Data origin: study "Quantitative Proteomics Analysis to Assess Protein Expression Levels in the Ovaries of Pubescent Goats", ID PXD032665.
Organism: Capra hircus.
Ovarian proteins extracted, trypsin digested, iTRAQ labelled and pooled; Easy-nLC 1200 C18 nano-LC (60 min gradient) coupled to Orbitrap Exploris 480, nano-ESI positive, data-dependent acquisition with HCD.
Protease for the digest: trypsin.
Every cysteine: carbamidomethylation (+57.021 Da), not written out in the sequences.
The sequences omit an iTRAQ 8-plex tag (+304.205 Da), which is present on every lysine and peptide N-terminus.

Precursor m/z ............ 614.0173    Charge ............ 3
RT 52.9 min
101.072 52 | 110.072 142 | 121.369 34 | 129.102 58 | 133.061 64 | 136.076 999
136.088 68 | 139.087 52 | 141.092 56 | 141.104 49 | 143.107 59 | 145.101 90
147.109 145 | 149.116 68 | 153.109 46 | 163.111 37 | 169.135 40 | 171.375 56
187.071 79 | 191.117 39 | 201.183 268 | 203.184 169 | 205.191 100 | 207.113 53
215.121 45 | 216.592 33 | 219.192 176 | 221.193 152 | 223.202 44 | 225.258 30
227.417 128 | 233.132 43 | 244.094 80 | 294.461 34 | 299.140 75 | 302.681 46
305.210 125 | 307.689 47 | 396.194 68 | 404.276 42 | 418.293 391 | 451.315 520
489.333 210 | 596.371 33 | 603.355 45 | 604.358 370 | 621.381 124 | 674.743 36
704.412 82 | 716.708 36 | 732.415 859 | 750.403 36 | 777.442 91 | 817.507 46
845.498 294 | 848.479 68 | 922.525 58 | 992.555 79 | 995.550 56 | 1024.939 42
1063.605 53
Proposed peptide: LADQIFAYYK - 0.99
Chemical formula: C74[13C]14H134N18[15N]2O22; Theoretical neutral mass: 1839.0392 Da; Mass error: -5.0 ppm; Explained intensity: 58%; Cleavages seen: 9 of 9; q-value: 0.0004
Peak identities: 451.32 = y1+ | 307.69 = y2++ | 777.44 = y3+ | 848.48 = y4+ | 995.55 = y5+ | 418.29 = b1+ | 489.33 = b2+ | 604.36 = b3+ | 732.42 = b4+ | 845.50 = b5+ | 992.56 = b6+ | 1063.61 = b7+ | 596.37 = y2-H2O+ | 817.51 = a5+ | 187.07 = int(AD) | 101.07 = imm(Q) | 136.08 = imm(Y) | 305.21 = intact tag